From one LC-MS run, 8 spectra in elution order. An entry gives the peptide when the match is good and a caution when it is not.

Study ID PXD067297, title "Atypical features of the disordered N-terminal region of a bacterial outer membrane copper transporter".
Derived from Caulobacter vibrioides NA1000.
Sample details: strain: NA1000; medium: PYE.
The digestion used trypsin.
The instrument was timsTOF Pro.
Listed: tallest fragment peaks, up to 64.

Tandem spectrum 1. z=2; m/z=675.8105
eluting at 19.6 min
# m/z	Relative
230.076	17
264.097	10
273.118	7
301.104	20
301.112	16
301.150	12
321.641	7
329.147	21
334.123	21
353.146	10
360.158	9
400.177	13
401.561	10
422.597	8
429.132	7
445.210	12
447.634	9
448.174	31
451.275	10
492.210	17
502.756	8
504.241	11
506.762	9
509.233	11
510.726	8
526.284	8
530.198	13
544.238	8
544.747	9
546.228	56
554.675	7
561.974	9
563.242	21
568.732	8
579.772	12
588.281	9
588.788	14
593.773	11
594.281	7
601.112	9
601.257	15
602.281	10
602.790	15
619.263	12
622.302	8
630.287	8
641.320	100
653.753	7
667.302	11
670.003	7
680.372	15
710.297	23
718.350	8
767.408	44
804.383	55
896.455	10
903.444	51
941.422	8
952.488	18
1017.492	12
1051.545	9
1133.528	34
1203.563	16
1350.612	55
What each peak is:
  334.123 y3+ +DAE
  448.174 y4+ +N
  710.297 y6+ +YV
  301.150 b3+ +GKD
  445.210 b5+ +SG
  641.320 b7+ +PV
  804.383 b8+ +Y
  903.444 b9+ +V
  1017.492 b10+ +N
  1203.563 b12+ +DA
  602.281 b12++
  530.198 y5-NH3+
  593.773 b12-NH3++
  667.302 precursor-NH3++
  1350.612 precursor+
  301.112 internal NDA
  492.210 internal YVND
Putative peptide: GKDSGPVYVNDAE (99%)
Intensity explained: 44% | Bonds covered: 7 of 12 | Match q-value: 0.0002 | Stretches of unproven order: G1-D3, S4-G5, P6-V7, D11-A12

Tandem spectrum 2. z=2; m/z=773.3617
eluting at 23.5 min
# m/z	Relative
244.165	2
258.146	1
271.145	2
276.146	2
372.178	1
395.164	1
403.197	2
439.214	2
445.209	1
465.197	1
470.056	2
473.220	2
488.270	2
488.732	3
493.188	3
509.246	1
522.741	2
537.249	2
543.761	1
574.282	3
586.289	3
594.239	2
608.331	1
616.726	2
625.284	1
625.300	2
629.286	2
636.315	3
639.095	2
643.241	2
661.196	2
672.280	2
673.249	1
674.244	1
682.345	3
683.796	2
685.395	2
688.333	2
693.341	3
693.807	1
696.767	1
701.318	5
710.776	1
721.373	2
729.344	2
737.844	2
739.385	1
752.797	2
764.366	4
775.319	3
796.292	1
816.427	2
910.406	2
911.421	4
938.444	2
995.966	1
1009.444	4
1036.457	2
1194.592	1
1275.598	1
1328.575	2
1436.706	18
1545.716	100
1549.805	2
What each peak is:
  439.214 y3+ +YEK
  910.406 y8+
  1275.598 y11+ +EHV
  737.844 y14++ +AGA
  271.145 b4+
  537.249 b6+ +EH
  636.315 b7+ +V
  693.341 b8+ +G
  764.366 b9+ +A
  258.146 y2-H2O+
  629.286 y11-H2O++
  693.807 y13-NH3++
  729.344 y14-NH3++
Putative peptide: AAGAEHVGADDLYEK (60%)

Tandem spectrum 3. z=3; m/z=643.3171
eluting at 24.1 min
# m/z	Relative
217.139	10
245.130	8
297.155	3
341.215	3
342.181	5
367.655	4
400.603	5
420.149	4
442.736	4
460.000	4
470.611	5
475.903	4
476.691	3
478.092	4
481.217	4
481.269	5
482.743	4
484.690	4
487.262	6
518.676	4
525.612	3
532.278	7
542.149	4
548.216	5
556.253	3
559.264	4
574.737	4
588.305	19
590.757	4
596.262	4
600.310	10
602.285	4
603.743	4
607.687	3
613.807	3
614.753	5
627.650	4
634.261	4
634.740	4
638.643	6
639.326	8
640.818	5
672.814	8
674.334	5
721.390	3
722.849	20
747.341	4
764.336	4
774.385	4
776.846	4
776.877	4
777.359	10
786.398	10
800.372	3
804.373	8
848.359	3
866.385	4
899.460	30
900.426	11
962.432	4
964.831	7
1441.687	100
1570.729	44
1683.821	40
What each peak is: none
Putative peptide: unidentified

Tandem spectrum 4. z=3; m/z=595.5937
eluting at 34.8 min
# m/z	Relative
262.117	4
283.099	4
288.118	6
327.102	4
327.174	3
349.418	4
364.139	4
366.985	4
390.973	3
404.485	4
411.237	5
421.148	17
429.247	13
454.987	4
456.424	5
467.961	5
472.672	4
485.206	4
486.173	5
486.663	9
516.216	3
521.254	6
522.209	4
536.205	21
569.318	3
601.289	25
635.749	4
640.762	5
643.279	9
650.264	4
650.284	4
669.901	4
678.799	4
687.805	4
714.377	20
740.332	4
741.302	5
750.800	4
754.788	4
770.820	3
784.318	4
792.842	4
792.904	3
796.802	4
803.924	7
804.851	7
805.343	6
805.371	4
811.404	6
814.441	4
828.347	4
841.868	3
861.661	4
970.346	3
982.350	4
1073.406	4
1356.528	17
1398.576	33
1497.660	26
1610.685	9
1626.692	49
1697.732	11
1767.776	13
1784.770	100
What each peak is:
  429.247 y4+
  601.289 y6+ +GD
  714.377 y7+ +L
  1398.576 y13+
  1497.660 y14+ +V
  1626.692 y15+ +E
  1697.732 y16+ +A
  288.118 b3+ +SAE
  1356.528 b13+
  411.237 y4-H2O+
  521.254 y10-H2O++
  640.762 y12-NH3++
  740.332 y14-H2O++
  804.851 y15-H2O++
  805.343 y15-NH3++
  1784.770 precursor+
Putative peptide: SAEVTAEDMVLGDPNAK and a calcium ion in place of two protons (+37.947 Da), position not fixed by the fragments (40%)

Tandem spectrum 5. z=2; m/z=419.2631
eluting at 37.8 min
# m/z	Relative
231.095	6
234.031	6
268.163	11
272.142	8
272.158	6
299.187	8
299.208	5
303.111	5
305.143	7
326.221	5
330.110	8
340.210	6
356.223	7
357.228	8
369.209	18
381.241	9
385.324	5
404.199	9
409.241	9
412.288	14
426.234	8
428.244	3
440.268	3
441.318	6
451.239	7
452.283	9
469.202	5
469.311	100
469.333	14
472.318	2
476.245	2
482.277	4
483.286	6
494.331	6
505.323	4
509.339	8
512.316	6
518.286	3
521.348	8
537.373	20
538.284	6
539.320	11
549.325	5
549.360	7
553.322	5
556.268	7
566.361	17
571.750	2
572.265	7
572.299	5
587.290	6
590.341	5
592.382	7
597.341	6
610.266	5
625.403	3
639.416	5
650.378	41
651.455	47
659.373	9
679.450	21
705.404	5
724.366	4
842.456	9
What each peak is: none
Putative peptide: not identified

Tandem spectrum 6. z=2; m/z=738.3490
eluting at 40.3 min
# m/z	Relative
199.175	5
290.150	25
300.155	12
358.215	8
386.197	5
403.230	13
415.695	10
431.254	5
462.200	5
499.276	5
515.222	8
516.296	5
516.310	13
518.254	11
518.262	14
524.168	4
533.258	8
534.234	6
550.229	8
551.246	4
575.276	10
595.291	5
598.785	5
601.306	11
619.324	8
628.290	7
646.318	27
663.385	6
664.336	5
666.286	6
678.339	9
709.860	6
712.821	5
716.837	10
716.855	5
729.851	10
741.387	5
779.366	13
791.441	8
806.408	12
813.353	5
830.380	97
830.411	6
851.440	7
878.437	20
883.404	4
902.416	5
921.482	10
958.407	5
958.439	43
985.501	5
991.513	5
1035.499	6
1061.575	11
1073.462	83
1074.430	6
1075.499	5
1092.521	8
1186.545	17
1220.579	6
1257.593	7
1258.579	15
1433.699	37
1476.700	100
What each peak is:
  830.380 y6+
  415.695 y6++
  958.439 y8+ +GA
  1073.462 y9+ +D
  1186.545 y10+ +L
  1257.593 y11+ +A
  290.150 b3+ +AFA
  403.230 b4+ +L
  518.262 b5+ +D
  575.276 b6+ +G
  646.318 b7+ +A
  813.353 y6-NH3+
  883.404 y7-H2O+
  300.155 internal ALD
Putative peptide: AFALDGAPWNEER (99%)
Intensity explained: 43% | Bonds covered: 6 of 12 | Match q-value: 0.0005 | Stretches of unproven order: A1-F2, P8-R13

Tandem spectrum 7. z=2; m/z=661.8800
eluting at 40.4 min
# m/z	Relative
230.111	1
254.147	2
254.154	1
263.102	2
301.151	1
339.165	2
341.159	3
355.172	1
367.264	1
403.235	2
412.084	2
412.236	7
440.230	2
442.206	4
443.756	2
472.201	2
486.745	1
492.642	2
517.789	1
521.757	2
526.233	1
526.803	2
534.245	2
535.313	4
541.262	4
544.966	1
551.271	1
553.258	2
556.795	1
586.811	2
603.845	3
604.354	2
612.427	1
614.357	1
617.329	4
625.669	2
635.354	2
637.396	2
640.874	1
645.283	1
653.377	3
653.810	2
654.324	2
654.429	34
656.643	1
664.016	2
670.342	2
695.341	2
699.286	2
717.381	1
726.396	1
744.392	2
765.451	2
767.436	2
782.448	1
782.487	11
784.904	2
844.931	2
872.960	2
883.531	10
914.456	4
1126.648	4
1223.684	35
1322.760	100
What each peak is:
  654.429 y6+
  782.487 y7+ +Q
  883.531 y8+ +T
  535.313 y9++ +W
  1126.648 y10+ +G
  1223.684 y11+ +P
  254.147 b3+ +VPG
  440.230 b4+ +W
  637.396 y6-NH3+
  765.451 y7-NH3+
  526.803 y9-NH3++
  603.845 y11-NH3++
  412.236 a4+
  653.377 precursor-NH3++
  1322.760 precursor+
  341.159 internal PGW
  442.206 internal PGWT
Putative peptide: VPGWTQPIIVGR (99%)
Intensity explained: 73% | Bonds covered: 6 of 11 | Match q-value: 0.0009 | Stretches of unproven order: P7-R12

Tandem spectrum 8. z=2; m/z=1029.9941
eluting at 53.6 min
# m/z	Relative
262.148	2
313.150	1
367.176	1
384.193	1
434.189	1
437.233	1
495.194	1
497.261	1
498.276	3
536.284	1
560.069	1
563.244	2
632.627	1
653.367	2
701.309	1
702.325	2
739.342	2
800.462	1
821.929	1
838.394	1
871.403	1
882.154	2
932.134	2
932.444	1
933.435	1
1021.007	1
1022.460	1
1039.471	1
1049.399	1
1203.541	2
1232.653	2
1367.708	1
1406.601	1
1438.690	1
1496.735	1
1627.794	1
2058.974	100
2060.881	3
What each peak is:
  262.148 y2+ +SR
  563.244 y5+ +EN(+0.98)G
  1039.471 y9+
  1406.601 y12+ +FGY
  838.394 y15++ +LGV
  313.150 b3+ +TPN
  384.193 b4+ +A
  653.367 b7+ +LGV
  1367.708 b13+
  1496.735 b14+ +E
  1022.460 y9-NH3+
  536.284 b6-H2O+
  2058.974 precursor+
Putative peptide: TPNALGVFGYSFLEEN(+0.98)GSR (75%)